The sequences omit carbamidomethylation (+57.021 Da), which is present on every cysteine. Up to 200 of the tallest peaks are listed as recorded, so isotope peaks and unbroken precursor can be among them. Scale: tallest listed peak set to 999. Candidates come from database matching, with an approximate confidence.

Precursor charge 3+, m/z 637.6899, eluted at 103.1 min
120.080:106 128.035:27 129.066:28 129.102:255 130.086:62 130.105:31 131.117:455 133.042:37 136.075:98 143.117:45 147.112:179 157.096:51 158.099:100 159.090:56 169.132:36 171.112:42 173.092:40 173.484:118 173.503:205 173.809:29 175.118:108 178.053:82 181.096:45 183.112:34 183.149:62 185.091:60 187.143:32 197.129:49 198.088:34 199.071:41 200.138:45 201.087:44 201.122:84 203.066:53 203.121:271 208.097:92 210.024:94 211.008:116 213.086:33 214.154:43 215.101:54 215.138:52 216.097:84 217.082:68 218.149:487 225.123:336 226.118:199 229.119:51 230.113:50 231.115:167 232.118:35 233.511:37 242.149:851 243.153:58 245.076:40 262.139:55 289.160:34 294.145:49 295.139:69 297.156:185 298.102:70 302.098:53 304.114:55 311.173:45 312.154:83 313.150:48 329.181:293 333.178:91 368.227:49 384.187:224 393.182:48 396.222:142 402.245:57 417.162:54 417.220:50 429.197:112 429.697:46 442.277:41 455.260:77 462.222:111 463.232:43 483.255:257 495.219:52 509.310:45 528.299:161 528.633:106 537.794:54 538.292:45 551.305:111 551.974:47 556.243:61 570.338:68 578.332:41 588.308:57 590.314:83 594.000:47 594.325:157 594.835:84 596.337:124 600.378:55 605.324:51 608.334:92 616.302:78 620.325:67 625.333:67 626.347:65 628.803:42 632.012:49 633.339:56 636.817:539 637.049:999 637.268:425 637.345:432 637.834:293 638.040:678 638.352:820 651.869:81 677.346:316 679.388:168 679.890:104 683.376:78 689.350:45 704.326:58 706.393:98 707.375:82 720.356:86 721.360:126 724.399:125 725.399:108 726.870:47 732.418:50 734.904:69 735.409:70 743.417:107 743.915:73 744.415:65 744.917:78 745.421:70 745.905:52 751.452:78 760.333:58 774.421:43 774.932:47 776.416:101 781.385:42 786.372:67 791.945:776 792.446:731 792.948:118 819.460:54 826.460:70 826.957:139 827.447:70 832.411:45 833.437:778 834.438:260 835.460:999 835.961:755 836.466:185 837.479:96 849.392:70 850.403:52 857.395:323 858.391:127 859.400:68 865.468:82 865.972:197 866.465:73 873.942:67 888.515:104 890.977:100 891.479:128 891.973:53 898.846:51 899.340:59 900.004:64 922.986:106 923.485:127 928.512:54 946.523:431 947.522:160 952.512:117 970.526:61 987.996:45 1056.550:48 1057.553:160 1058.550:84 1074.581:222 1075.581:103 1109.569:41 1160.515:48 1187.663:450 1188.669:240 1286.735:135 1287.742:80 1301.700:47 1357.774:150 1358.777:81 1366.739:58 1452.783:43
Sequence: LQSPQAVLQLGVSKEDAK (confidence 99%)
Chemical formula: C83H143N23O28
Protein: COMM domain-containing protein 10 (Commd10, Q8JZY2)
Organism: Mus musculus
Labelled peaks: 129.102 (y1-H2O), 130.086 (y1-NH3), 130.105 (y1-H2O iso1), 143.117 (int. AV-CO), 147.112 (y1), 157.096 (int. GV), 171.112 (int. AV), 185.091 (int. SP), 198.088 (int. QS-H2O), 200.138 (y2-H2O), 201.122 (y2-NH3), 214.154 (a2), 216.097 (int. QS), 217.082 (int. ED-CO), 218.149 (y2), 225.123 (b2-NH3), 226.118 (int. PQ), 242.149 (b2), 243.153 (b2 iso1), 245.076 (int. ED), 295.139 (int. QSP-H2O), 297.156 (int. PQA), 311.173 (b3-H2O), 312.154 (b3-NH3), 313.150 (int. QSP), 329.181 (b3), 333.178 (y3), 384.187 (int. SPQA), 396.222 (int. PQAV), 417.220 (y8^2+), 462.222 (y4), 509.310 (int. PQAVL), 528.299 (y15^3+), 528.633 (y15^3+ iso1), 537.794 (y10^2+), 538.292 (y10^2+ iso1), 590.314 (y5), 625.333 (b6), 632.012 (precursor-NH3^3+), 677.346 (y6), 679.388 (y13^2+), 679.890 (y13^2+ iso1), 706.393 (b7-H2O), 707.375 (b7-NH3), 724.399 (b7), 725.399 (b7 iso1), 734.904 (y14-NH3^2+), 735.409 (y14-NH3^2+ iso1), 743.417 (y14^2+), 743.915 (y14^2+ iso1), 744.415 (y14^2+ iso2), 744.917 (y14^2+ iso3), 776.416 (y7), 791.945 (y15^2+), 792.446 (y15^2+ iso1), 792.948 (y15^2+ iso2), 826.460 (y16-H2O^2+), 826.957 (y16-NH3^2+), 833.437 (y8), 834.438 (y8 iso1), 835.460 (y16^2+), 835.961 (y16^2+ iso1), 836.466 (y16^2+ iso2), 837.479 (b8), 890.977 (y17-NH3^2+), 891.479 (y17-NH3^2+ iso1), 891.973 (y17-NH3^2+ iso2), 928.512 (y9-H2O), 946.523 (y9), 947.522 (y9 iso1), 1057.553 (y10-NH3), 1058.550 (y10-NH3 iso1), 1074.581 (y10), 1075.581 (y10 iso1), 1187.663 (y11), 1188.669 (y11 iso1), 1286.735 (y12), 1287.742 (y12 iso1), 1357.774 (y13), 1358.777 (y13 iso1)

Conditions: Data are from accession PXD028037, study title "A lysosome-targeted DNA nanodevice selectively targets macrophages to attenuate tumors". Taxonomy: Mus musculus. Digestion of the proteins employed trypsin. Acquired on Orbitrap Fusion Lumos with HCD.